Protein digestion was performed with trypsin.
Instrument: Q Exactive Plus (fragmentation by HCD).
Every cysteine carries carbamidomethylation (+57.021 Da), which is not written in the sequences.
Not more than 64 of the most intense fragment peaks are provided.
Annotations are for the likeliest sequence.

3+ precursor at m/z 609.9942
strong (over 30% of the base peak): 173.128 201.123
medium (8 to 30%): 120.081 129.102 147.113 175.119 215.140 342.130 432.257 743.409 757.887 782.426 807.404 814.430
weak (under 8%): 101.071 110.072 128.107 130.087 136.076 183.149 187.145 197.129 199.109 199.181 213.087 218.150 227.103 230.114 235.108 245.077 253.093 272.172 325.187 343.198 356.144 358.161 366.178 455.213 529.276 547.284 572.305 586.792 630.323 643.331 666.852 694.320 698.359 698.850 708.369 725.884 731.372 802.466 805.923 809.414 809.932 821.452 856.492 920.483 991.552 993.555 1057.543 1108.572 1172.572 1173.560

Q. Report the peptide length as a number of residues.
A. It has 15 residues.

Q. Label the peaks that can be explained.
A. 101.071 [Q immonium] | 110.072 [H immonium] | 173.128 [a2] | 175.119 [y1] | 187.145 [internal LT-CO] | 197.129 [internal LT-H2O] | 201.123 [b2] | 215.140 [internal LT] | 230.114 [internal TQ] | 253.093 [internal DH] | 325.187 [internal LTQ-H2O] | 343.198 [internal LTQ] | 366.178 [internal IDH] | 432.257 [y3] | 529.276 [y8^2] | 547.284 [y4] | 586.792 [y9^2] | 630.323 [y5-CH4SO] | 643.331 [y10^2] | 694.320 [y5] | 698.359 [y11-H2O^2] | 725.884 [y12-CH4SO^2] | 743.409 [y6-CH4SO] | 757.887 [y12^2] | 782.426 [y13-CH4SO^2] | 805.923 [y13-NH3^2] | 807.404 [y6] | 814.430 [y13^2] | 856.492 [y7-CH4SO] | 920.483 [y7] | 993.555 [y8-CH4SO] | 1057.543 [y8] | 1108.572 [y9-CH4SO] | 1172.572 [y9]

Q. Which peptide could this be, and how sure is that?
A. SILTQIDHILM(ox)DKER - confident

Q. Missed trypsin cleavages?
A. 1 found, after K13.

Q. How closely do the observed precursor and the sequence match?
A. The calculated m/z equals 609.9926; accordingly, the error equals +2.6 ppm.